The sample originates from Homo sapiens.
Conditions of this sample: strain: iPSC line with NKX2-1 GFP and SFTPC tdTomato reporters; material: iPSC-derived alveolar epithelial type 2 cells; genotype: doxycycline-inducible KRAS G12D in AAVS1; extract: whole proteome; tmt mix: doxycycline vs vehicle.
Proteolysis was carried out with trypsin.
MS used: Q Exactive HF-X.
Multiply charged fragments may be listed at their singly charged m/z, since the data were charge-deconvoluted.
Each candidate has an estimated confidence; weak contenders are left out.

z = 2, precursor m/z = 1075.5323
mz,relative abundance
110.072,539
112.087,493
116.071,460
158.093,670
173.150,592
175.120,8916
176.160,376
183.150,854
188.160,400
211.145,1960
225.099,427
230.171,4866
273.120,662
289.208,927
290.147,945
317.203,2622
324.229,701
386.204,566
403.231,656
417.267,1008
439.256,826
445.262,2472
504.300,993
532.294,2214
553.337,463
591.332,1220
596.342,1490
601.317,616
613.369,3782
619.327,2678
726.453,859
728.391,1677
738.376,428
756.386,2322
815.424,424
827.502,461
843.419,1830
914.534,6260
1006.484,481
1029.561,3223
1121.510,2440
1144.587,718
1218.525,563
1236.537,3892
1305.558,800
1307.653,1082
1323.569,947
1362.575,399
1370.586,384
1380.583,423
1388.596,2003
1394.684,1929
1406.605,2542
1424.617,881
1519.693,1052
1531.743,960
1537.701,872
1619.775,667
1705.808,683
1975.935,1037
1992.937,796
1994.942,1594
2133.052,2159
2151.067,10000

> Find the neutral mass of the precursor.
It comes to 2149.050 Da, via (m/z − 1.00728) × 2.

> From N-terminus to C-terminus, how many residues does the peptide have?
Peptide length = 17 residues.

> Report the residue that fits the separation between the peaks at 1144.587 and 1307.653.
gap=163.066; residue=tyrosine (Y); residue mass=163.063

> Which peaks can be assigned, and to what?
ion	m/z
y1 +R	175.12
y2 +D	290.15
y3 +I	403.23
y5 +PL	613.37
y6 +L	726.45
y7 +T	827.50
y8 +S	914.53
y9 +D	1029.56
y10 +D	1144.59
y11 +Y	1307.65
y12 +S	1394.68
y13 +H	1531.74
y15 +SS	1705.81
b1 +[TMT6plex]-S	317.20
b2 +Q	445.26
b3 +S	532.29
b4 +S	619.33
b5 +H	756.39
b6 +S	843.42
b7 +Y	1006.48
b8 +D	1121.51
b9 +D	1236.54
b10 +S	1323.57
b11 +T	1424.62
b12 +L	1537.70
b16	1975.94
y1-NH3	158.09
y2-NH3	273.12
y3-NH3	386.20
y5-NH3	596.34
b4-H2O	601.32
b5-H2O	738.38
b9-H2O	1218.53
b10-H2O	1305.56
b11-H2O	1406.61
b12-H2O	1519.69
a1	289.21
a2	417.27
a3	504.30
a4	591.33
a5	728.39
a6	815.42
LP-CO internal	183.15
LP internal	211.15
SH internal	225.10
LPL internal	324.23
PLID internal	439.26
Imm-H	110.07
Imm-R-NH3	112.09
cleaved tag	230.17

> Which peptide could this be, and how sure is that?
[TMT6plex]-SQSSHSYDDSTLPLIDR, probability 99%

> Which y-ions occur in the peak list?
y1, y2, y3, y5, y6, y7, y8, y9, y10, y11, y12, y13 and y15.

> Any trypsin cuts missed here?
There are none.

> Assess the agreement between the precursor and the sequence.
m/z calculated: 1075.5318. Resulting error: +0.5 ppm.

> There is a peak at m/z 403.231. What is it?
The identity of the m/z 403.231 peak is y3: the last 3 residues (IDR), charge 1+.